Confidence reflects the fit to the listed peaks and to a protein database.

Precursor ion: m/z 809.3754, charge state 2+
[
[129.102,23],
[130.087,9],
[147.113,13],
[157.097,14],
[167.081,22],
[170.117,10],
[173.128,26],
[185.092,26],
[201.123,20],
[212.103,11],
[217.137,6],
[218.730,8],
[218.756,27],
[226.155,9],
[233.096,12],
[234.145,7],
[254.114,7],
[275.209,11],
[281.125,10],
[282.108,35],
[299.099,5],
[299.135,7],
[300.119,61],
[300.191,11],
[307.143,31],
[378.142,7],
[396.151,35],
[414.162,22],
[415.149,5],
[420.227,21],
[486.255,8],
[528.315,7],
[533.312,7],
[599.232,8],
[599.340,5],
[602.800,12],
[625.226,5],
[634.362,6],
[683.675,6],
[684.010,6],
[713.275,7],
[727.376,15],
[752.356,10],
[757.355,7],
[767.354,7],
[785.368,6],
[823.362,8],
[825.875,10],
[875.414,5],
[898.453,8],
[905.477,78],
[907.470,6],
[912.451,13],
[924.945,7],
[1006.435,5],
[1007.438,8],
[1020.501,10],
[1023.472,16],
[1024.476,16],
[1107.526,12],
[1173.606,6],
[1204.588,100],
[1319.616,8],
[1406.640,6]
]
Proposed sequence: GGPSDPSDPSSTIIC[Carbamidomethyl]K - very strong, 99%
Formula: C66H108N18O27S; Theoretical neutral mass: 1616.7352 Da; Cleavages seen: 12 of 15; Protein match: Bent, isoform F (bt, D1YSG0); Species: Drosophila melanogaster; Precursor neutral mass: 1616.736 Da
Annotated peaks: 129.102 is y1-H2O, 130.087 is y1-NH3, 147.113 is y1, 157.097 is internal-PS-CO, 167.081 is internal-PS-H2O, 185.092 is internal-PS, 212.103 is b3, 281.125 is b4-H2O, 282.108 is internal-PSD-H2O, 299.135 is b4, 300.119 is internal-PSD, 307.143 is y2, 396.151 is b5-H2O, 414.162 is b5, 415.149 is internal-DPSD, 420.227 is y3, 486.255 is internal-PSSTI, 533.312 is y4, 599.232 is internal-PSDPSD, 599.340 is internal-PSSTII, 602.800 is y11^2, 634.362 is y5, 713.275 is b8, 752.356 is y14^2, 905.477 is y8, 1020.501 is y9, 1107.526 is y10, 1204.588 is y11, 1319.616 is y12, 1406.640 is y13

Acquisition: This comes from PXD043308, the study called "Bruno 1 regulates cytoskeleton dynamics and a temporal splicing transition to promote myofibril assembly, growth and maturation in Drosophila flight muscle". The sample comes from Drosophila melanogaster. The sample: material: flight muscle. Proteolysis: trypsin. Setup: Q Exactive HF, HCD.